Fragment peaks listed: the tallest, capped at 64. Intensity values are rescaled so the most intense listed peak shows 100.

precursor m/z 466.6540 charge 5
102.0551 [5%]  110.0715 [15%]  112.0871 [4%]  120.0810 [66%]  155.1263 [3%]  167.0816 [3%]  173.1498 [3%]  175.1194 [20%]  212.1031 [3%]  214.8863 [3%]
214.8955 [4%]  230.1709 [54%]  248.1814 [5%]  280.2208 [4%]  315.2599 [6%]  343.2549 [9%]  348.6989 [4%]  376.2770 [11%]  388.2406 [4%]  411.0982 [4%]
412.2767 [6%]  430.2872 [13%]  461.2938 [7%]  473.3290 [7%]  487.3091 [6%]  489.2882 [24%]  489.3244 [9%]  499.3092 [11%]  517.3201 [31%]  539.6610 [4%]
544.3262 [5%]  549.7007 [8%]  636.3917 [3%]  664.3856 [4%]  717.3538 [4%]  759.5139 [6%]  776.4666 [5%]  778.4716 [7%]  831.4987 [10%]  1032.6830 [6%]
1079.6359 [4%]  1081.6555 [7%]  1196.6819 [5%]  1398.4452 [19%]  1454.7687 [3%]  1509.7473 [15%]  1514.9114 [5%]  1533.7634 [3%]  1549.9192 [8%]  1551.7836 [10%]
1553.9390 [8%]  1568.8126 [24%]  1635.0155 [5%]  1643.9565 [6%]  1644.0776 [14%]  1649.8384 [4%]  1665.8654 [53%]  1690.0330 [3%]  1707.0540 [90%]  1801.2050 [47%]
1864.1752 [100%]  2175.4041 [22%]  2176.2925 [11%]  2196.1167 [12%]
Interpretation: [TMT6plex]-ISSFPNEEDRK[TMT6plex]HQQR [99%]
Modifications: a TMT 6/10/11-plex tag on the N-terminus and a TMT 6/10/11-plex tag on K11 | Formula: C94[13C]8H163N29[15N]2O31 | Calculated monoisotopic mass: 2328.2340 Da | Error: -0.2 ppm | Bonds covered: 9 of 14 | Organism: Homo sapiens | Measured neutral mass: 2328.234 Da | Order not shown by the fragments: R10-Q14
Assignments:
102.0551 [5%][Imm-E]  110.0715 [15%][Imm-H]  112.0871 [4%][Imm-R-NH3]  120.0810 [66%][Imm-F]  155.1263 [3%][unassigned]  167.0816 [3%][unassigned]  173.1498 [3%][unassigned]  175.1194 [20%][y1+]  212.1031 [3%][unassigned]  214.8863 [3%][unassigned]
214.8955 [4%][unassigned]  230.1709 [54%][intact tag]  248.1814 [5%][unassigned]  280.2208 [4%][unassigned]  315.2599 [6%][a1+]  343.2549 [9%][b1+]  348.6989 [4%][unassigned]  376.2770 [11%][unassigned]  388.2406 [4%][unassigned]  411.0982 [4%][unassigned]
412.2767 [6%][b2-H2O+]  430.2872 [13%][b2+]  461.2938 [7%][unassigned]  473.3290 [7%][unassigned]  487.3091 [6%][unassigned]  489.2882 [24%][unassigned]  489.3244 [9%][a3+]  499.3092 [11%][b3-H2O+]  517.3201 [31%][b3+]  539.6610 [4%][unassigned]
544.3262 [5%][unassigned]  549.7007 [8%][unassigned]  636.3917 [3%][a4+]  664.3856 [4%][b4+]  717.3538 [4%][unassigned]  759.5139 [6%][unassigned]  776.4666 [5%][unassigned]  778.4716 [7%][unassigned]  831.4987 [10%][unassigned]  1032.6830 [6%][unassigned]
1079.6359 [4%][unassigned]  1081.6555 [7%][y6+]  1196.6819 [5%][y7+]  1398.4452 [19%][unassigned]  1454.7687 [3%][y9+]  1509.7473 [15%][unassigned]  1514.9114 [5%][unassigned]  1533.7634 [3%][unassigned]  1549.9192 [8%][unassigned]  1551.7836 [10%][y10-NH3+]
1553.9390 [8%][unassigned]  1568.8126 [24%][y10+]  1635.0155 [5%][unassigned]  1643.9565 [6%][unassigned]  1644.0776 [14%][unassigned]  1649.8384 [4%][unassigned]  1665.8654 [53%][y11+]  1690.0330 [3%][unassigned]  1707.0540 [90%][unassigned]  1801.2050 [47%][unassigned]
1864.1752 [100%][unassigned]  2175.4041 [22%][unassigned]  2176.2925 [11%][unassigned]  2196.1167 [12%][unassigned]

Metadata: Organism: Homo sapiens. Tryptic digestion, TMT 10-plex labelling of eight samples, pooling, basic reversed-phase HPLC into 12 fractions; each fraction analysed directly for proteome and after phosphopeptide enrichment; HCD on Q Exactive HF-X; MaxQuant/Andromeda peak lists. Conditions of this sample: strain: iPSC line with NKX2-1 GFP and SFTPC tdTomato reporters; material: iPSC-derived alveolar epithelial type 2 cells; genotype: doxycycline-inducible KRAS G12D in AAVS1; extract: whole proteome; tmt mix: doxycycline vs vehicle. The digest was prepared with trypsin. The experiment used Q Exactive HF-X as its mass spectrometer. Note that fragments of known charge are reported as if singly charged.